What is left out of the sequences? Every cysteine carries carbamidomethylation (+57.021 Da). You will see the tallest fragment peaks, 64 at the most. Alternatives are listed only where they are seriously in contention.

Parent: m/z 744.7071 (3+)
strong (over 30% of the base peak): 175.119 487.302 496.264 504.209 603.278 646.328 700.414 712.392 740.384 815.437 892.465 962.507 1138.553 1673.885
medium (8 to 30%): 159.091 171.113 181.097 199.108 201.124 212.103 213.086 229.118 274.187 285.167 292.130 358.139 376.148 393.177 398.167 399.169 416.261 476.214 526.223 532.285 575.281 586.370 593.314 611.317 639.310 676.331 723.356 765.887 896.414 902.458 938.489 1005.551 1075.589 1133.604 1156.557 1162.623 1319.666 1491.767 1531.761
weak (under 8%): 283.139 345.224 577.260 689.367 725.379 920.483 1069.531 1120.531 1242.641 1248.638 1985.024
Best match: [-17.0265]-QTYQVVPNADQLFVNQQTR
Posterior probability: 99%
Precursor error: +1.1 ppm; Matched intensity: 34%; Protein match: Lipoprotein (SRIMR7_16040, A0ABY3Z2C1)
What each peak is: {"175.119": "y(1)+ +R", "532.285": "y(4)+ +QQT", "646.328": "y(5)+ +N", "892.465": "y(7)+ +FV", "1005.551": "y(8)+ +L", "1133.604": "y(9)+ +Q", "1248.638": "y(10)+ +D", "1319.666": "y(11)+ +A", "765.887": "y(13)++ +PN", "213.086": "b(2)+ +[-17.0265]-QT", "376.148": "b(3)+ +Y", "504.209": "b(4)+ +Q", "603.278": "b(5)+ +V", "920.483": "y(16)-NH3++", "358.139": "b(3)-H2O+", "896.414": "b(8)-NH3+", "476.214": "a(4)+", "575.281": "a(5)+", "283.139": "internal-PNA", "393.177": "internal-TYQ", "398.167": "internal-PNAD", "526.223": "internal-PNADQ", "639.310": "internal-PNADQL"}

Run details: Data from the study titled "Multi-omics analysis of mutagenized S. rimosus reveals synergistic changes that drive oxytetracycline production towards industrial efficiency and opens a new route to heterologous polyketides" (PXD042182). This sample is of Streptomyces rimosus subsp. rimosus origin. Sample details: material: cells. Digestion enzyme: trypsin. These spectra were measured on Q Exactive HF. Processing: isotope clusters collapsed and converted to charge 1; other peaks left as measured.